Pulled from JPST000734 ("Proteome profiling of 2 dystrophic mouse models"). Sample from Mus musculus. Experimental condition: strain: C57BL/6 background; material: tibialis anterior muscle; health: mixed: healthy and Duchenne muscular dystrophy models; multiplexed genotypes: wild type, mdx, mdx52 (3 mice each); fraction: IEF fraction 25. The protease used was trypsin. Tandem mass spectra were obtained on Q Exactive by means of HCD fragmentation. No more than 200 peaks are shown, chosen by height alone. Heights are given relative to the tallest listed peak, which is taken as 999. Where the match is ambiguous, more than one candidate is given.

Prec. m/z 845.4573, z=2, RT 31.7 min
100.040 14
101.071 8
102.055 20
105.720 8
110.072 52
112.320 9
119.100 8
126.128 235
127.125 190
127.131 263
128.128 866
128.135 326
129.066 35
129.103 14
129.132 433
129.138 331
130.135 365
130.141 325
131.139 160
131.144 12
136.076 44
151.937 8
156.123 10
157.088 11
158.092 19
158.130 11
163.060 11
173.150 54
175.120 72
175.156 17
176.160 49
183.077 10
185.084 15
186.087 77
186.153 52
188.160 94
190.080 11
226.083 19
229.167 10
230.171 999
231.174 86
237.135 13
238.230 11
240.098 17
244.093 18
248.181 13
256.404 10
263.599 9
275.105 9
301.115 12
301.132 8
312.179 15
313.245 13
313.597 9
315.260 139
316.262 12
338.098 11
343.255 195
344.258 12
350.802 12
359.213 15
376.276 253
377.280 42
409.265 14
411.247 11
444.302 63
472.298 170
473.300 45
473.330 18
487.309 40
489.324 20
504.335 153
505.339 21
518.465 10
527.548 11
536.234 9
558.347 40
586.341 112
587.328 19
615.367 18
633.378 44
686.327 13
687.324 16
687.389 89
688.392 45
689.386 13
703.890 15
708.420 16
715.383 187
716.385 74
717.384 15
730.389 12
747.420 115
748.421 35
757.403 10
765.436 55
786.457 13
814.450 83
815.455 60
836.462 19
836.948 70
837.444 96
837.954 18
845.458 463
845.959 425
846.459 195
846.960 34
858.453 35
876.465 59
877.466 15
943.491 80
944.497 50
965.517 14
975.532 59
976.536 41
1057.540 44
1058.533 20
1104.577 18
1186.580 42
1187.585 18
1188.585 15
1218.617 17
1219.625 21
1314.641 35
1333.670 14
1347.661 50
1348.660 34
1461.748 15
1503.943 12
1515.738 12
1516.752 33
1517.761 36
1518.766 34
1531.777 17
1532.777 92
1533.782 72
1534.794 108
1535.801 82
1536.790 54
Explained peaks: 376.276 = y1, 504.335 = y2, 633.378 = y3, 747.420 = y4, 876.465 = y5, 975.532 = y6, 1104.577 = y7, 1218.617 = y8, 1347.661 = y9, 343.255 = b1, 472.298 = b2, 586.341 = b3, 715.383 = b4, 814.450 = b5, 943.491 = b6, 1057.540 = b7, 1186.580 = b8, 1314.641 = b9, 487.309 = y2-NH3, 615.367 = y3-H2O, 730.389 = y4-NH3, 858.453 = y5-H2O, 315.260 = a1, 444.302 = a2, 558.347 = a3, 687.389 = a4, 786.457 = a5, 836.948 = precursor-NH3++, 845.458 = precursor++, 226.083 = int(EN-H2O), 244.093 = int(EN), 101.071 = immonium Q, 102.055 = immonium E, 230.171 = tag ion, 126.128 = tag reporter, 127.125 = tag reporter, 127.131 = tag reporter, 128.128 = tag reporter, 128.135 = tag reporter, 129.132 = tag reporter, 129.138 = tag reporter, 130.135 = tag reporter, 130.141 = tag reporter, 131.139 = tag reporter, 131.144 = tag reporter, 231.174 = tag ion iso1, 316.262 = a1 iso1, 344.258 = b1 iso1, 377.280 = y1 iso1, 473.300 = b2 iso1, 505.339 = y2 iso1, 688.392 = a4 iso1, 716.385 = b4 iso1, 717.384 = b4 iso2, 748.421 = y4 iso1, 815.455 = b5 iso1, 837.444 = precursor-NH3++ iso1, 837.954 = precursor-NH3++ iso2, 845.959 = precursor++ iso1, 846.459 = precursor++ iso2, 846.960 = precursor++ iso3, 877.466 = y5 iso1, 944.497 = b6 iso1, 976.536 = y6 iso1, 1187.585 = b8 iso1, 1188.585 = b8 iso2, 1219.625 = y8 iso1, 1348.660 = y9 iso1
Peptide: (+229.16)-LENEVENEQK(+229.16)
Estimated confidence: high
Mods: a TMT 6/10/11-plex tag on the N-terminus and a TMT 6/10/11-plex tag on K10
Chemical formula: C66[13C]8H122N16[15N]2O26
Mass error: +0.8 ppm
Explained intensity: 83%
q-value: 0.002
Precursor neutral mass: 1688.900 Da
Order not shown by the fragments: none